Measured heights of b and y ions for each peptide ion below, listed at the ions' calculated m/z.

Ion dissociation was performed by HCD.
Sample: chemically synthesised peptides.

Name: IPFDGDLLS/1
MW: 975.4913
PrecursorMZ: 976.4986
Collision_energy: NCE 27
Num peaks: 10
211.144 12 b2
358.213 6 b3
473.239 19 b4
530.261 5 b5
619.293 3 y6
645.288 82 b6
758.372 100 b7
766.362 4 y7
863.415 50 y8
871.456 56 b8

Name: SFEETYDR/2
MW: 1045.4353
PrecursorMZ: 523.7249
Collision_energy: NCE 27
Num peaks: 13
175.119 7 y1
235.108 44 b2
277.632 3 y4++
290.146 7 y2
364.150 9 b3
406.675 1 y6++
453.209 14 y3
480.209 5 y7++
493.193 2 b4
554.257 30 y4
683.299 43 y5
812.342 100 y6
959.411 1 y7

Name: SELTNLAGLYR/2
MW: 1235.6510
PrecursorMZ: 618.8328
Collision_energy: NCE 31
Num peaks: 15
175.119 14 y1
217.082 90 b2
330.166 17 b3
338.182 15 y2
431.214 8 b4
451.266 6 y3
508.288 57 y4
545.257 3 b5
579.325 100 y5
658.341 5 b6
692.409 37 y6
729.378 1 b7
806.452 65 y7
907.500 87 y8
1020.584 37 y9

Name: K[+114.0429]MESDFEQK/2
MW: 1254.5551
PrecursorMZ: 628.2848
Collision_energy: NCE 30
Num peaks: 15
147.113 20 y1
275.171 27 y2
374.186 24 b2
404.214 9 y3
491.203 2 b7++
503.228 23 b3
551.282 27 y4
666.309 10 y5
705.287 13 b5
753.341 39 y6
852.356 11 b6
882.384 100 y7
981.398 15 b7
1013.424 48 y8
1109.457 7 b8

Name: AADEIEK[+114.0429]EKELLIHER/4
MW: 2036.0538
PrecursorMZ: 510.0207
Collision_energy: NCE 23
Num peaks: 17
143.081 12 b2
258.108 4 b3
387.151 2 b4
390.740 2 y6++
441.220 3 y3
470.268 2 y10+++
500.235 1 b5
513.283 8 y11+++
550.977 12 y12+++
554.305 3 y4
593.992 11 y13+++
632.334 100 y14+++
656.013 26 y15+++
667.389 2 y5
704.899 2 y10++
769.420 3 y11++
825.962 2 y12++

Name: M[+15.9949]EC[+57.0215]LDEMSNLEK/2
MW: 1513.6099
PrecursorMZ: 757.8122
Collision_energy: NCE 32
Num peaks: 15
147.113 30 y1
276.155 25 y2
277.085 63 b2
389.239 22 y3
437.116 88 b3
503.282 21 y4
590.314 55 y5
665.227 9 b5
721.355 49 y6
794.270 8 b6
850.398 42 y7
965.424 100 y8
1078.509 66 y9
1238.539 61 y10
1367.582 13 y11

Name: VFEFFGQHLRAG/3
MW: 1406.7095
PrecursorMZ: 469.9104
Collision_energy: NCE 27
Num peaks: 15
247.144 26 b2
277.164 3 y5++
303.178 16 y3
369.704 15 y7++
376.187 3 b3
416.262 16 y4
443.238 42 y8++
516.772 66 y9++
553.320 23 y5
581.294 100 y10++
654.828 77 y11++
681.379 6 y6
738.401 30 y7
885.469 20 y8
1032.537 8 y9